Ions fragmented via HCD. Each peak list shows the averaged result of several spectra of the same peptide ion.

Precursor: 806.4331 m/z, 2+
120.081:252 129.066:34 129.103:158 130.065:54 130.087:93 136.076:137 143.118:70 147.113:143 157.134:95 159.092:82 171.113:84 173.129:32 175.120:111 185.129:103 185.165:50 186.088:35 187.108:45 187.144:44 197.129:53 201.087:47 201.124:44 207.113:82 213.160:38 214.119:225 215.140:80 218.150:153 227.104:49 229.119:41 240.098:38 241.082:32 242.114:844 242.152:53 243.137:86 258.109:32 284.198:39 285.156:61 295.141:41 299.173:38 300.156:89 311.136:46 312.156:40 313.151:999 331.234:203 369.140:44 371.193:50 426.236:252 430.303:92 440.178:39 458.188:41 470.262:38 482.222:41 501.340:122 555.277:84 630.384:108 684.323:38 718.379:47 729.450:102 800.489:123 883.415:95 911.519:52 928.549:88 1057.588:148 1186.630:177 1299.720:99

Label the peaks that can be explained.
{"y1+": 147.113, "y2+": 218.150, "y3+": 331.234, "y4+": 430.303, "y5+": 501.340, "y6+": 630.384, "y7+": 729.450, "y8+": 800.489, "y9+": 928.549, "y10+": 1057.588, "y11+": 1186.630, "y12+": 1299.720, "b2+": 242.114, "b3+": 313.151, "b4+": 426.236, "b5+": 555.277, "b6+": 684.323, "b8+": 883.415, "y1-H2O+": 129.103, "y1-NH3+": 130.087, "y2-NH3+": 201.124, "y9-NH3+": 911.519, "b3-H2O+": 295.141, "a2+": 214.119, "a3+": 285.156, "int VA-CO": 143.118, "int AL-CO": 157.134, "int VA": 171.113, "int AL": 185.129, "int VL-CO": 185.165, "int EA": 201.087, "int VL": 213.160, "int LE-CO": 215.140, "int VE": 229.119, "int EQ-H2O": 240.098, "int LE": 243.137, "int EQ": 258.109, "int VAL": 284.198, "int QAV": 299.173, "int AVE": 300.156, "int AVEA": 371.193, "int EEQA": 458.188}

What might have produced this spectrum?
1. [+27.9949]-NVALEEQAVEAVLAK, 0.99

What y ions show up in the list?
y1, y2, y3, y4, y5, y6, y7, y8, y9, y10, y11 and y12.

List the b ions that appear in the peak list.
b2, b3, b4, b5, b6 and b8.

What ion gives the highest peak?
The m/z 313.151 peak is b3+, meaning the first 3 residues (NVA), charge 1+.